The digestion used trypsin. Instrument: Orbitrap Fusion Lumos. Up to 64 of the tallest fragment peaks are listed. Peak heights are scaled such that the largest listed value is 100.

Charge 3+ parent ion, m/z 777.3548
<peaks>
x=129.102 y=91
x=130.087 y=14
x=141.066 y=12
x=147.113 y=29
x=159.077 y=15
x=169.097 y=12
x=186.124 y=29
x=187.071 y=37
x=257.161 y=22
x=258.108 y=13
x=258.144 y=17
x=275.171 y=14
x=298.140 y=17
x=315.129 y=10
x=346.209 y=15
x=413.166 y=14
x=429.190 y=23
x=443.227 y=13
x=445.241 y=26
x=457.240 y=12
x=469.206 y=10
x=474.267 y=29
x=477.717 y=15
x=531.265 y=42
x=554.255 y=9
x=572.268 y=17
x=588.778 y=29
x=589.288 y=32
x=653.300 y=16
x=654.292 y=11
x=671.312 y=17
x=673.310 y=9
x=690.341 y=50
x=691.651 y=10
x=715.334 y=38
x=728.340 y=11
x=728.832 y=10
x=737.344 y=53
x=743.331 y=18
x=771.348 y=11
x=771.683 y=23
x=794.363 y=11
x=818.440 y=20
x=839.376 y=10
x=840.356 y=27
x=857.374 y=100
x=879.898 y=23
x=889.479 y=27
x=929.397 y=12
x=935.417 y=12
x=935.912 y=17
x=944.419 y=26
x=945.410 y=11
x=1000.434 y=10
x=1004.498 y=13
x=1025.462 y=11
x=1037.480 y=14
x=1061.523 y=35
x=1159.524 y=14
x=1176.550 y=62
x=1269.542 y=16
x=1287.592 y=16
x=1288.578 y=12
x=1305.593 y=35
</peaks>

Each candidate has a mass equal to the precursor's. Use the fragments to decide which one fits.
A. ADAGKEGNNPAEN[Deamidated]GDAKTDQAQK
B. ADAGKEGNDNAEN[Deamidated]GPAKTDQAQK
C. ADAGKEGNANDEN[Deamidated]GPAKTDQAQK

The answer is A. Per candidate, the matched b and y ions number 31 for A, 19 for B and 19 for C.

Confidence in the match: secure
Fragment assignments:
| m/z | ion |
|---|---|
| 129.102 | y1-H2O |
| 130.087 | y1-NH3 |
| 147.113 | y1 |
| 159.077 | a2 |
| 169.097 | int(PA) |
| 186.124 | int(GK) |
| 187.071 | b2 |
| 257.161 | y2-H2O |
| 258.108 | b3 |
| 258.144 | y2-NH3 |
| 275.171 | y2 |
| 298.140 | int(PAE) |
| 315.129 | b4 |
| 346.209 | y3 |
| 413.166 | int(PAEN[Deamidated]) |
| 429.190 | b9²⁺ |
| 443.227 | b5 |
| 445.241 | y8²⁺ |
| 457.240 | y4-NH3 |
| 469.206 | b10-NH3²⁺ |
| 474.267 | y4 |
| 477.717 | b10²⁺ |
| 531.265 | y10²⁺ |
| 554.255 | b6-H2O |
| 572.268 | b6 |
| 588.778 | y11²⁺ |
| 589.288 | y5 |
| 653.300 | y12²⁺ |
| 673.310 | y6-NH3 |
| 690.341 | y6 |
| 691.651 | y20³⁺ |
| 715.334 | a8 |
| 728.340 | y14-H2O²⁺ |
| 728.832 | y14-NH3²⁺ |
| 737.344 | y14²⁺ |
| 743.331 | b8 |
| 771.348 | p-H2O³⁺ |
| 771.683 | p-NH3³⁺ |
| 794.363 | y15²⁺ |
| 818.440 | y7 |
| 840.356 | b9-NH3 |
| 857.374 | b9 |
| 879.898 | y17²⁺ |
| 889.479 | y8 |
| 935.417 | y18-H2O²⁺ |
| 935.912 | y18-NH3²⁺ |
| 944.419 | y18²⁺ |
| 1004.498 | y9 |
| 1025.462 | b11 |
| 1061.523 | y10 |
| 1159.524 | y11-NH3 |
| 1176.550 | y11 |
| 1269.542 | b13 |
| 1287.592 | y12-H2O |
| 1305.593 | y12 |